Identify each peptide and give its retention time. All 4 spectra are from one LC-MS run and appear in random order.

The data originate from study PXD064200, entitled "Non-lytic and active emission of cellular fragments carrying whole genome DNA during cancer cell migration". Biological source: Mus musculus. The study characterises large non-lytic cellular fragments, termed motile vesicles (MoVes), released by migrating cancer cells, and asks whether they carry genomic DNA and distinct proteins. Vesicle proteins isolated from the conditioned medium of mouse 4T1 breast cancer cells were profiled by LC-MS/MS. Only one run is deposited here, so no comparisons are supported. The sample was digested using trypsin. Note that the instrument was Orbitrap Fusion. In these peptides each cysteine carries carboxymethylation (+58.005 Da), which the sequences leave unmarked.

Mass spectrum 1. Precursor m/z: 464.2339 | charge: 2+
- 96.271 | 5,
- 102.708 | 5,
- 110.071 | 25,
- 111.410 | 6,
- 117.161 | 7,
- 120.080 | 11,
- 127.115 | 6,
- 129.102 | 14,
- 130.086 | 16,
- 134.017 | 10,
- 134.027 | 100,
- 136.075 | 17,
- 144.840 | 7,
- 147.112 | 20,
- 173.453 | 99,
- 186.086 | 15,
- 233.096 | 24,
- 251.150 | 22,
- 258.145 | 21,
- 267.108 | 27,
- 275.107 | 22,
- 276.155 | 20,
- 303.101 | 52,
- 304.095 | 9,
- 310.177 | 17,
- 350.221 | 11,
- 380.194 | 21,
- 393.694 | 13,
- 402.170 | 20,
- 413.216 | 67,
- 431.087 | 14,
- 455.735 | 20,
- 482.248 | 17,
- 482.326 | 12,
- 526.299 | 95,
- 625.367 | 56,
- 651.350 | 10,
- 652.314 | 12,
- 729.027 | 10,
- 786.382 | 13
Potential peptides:
1. (+27.99)-LCVLHEK (90%)
Matched peaks: 147.112 (y1), 276.155 (y2), 413.216 (y3), 526.299 (y4), 625.367 (y5), 786.382 (y6), 393.694 (y6^2), 303.101 (b2), 402.170 (b3), 652.314 (b5), 129.102 (y1-H2O), 130.086 (y1-NH3), 258.145 (y2-H2O), 275.107 (a2), 251.150 (internal LH), 267.108 (internal HE), 350.221 (internal VLH), 380.194 (internal LHE), 110.071 (imm H)
RT (min): 88.8

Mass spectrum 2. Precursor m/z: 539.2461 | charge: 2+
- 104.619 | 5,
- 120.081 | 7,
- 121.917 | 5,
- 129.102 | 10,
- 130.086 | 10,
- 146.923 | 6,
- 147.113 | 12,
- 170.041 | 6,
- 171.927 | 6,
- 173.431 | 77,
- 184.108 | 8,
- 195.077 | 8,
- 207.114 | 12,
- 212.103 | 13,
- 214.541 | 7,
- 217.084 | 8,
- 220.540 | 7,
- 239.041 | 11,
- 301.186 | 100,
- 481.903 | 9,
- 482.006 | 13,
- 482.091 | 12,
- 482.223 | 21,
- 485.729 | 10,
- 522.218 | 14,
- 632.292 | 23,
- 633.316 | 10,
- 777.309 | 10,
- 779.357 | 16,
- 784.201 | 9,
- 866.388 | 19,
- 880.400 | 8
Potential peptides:
1. NPSFSEDPGK (99%)
Matched peaks: 147.113 (y1), 301.186 (y3), 632.292 (y6), 779.357 (y7), 866.388 (y8), 482.223 (y9^2), 212.103 (b2), 777.309 (b7), 129.102 (y1-H2O), 130.086 (y1-NH3), 195.077 (b2-NH3), 184.108 (a2), 217.084 (internal SE), 120.081 (imm F)
RT (min): 49.9

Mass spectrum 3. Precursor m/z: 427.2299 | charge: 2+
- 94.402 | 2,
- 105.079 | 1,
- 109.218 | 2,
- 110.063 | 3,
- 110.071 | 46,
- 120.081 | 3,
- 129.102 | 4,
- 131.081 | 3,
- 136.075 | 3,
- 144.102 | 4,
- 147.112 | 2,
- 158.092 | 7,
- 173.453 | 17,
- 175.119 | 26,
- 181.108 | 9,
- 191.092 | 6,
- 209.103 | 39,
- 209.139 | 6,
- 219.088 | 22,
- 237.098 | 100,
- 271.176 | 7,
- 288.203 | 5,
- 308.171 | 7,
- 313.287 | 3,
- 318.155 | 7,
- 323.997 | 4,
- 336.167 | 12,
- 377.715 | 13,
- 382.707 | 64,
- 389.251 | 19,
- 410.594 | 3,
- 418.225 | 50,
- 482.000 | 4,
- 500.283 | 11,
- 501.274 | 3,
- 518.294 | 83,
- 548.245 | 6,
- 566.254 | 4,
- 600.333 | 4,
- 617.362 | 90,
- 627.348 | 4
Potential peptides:
1. (+27.99)-AHVETLR (90%)
Matched peaks: 175.119 (y1), 288.203 (y2), 389.251 (y3), 518.294 (y4), 617.362 (y5), 377.715 (y6^2), 237.098 (b2), 336.167 (b3), 566.254 (b5), 158.092 (y1-NH3), 271.176 (y2-NH3), 500.283 (y4-H2O), 600.333 (y5-NH3), 219.088 (b2-H2O), 318.155 (b3-H2O), 548.245 (b5-H2O), 209.103 (a2), 308.171 (a3), 418.225 (precursor-H2O^2), 110.071 (imm H)
RT (min): 50.3

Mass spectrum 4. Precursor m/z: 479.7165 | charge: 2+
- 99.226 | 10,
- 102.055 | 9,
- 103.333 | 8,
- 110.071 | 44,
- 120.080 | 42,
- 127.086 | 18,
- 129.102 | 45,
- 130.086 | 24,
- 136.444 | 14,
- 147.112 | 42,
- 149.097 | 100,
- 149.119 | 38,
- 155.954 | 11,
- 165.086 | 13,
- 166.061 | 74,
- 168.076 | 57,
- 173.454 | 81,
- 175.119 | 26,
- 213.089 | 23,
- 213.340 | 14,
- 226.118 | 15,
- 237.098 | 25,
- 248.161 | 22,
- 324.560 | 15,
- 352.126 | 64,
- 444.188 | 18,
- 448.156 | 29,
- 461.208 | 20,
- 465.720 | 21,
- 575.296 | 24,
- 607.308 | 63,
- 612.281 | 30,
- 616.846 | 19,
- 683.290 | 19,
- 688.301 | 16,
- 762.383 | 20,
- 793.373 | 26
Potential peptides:
1. (+27.99)-HADPDFTK (90%)
Matched peaks: 147.112 (y1), 248.161 (y2), 607.308 (y5), 793.373 (y7), 166.061 (b1), 237.098 (b2), 352.126 (b3), 129.102 (y1-H2O), 130.086 (y1-NH3), 110.071 (imm H), 120.080 (imm F)
RT (min): 49.7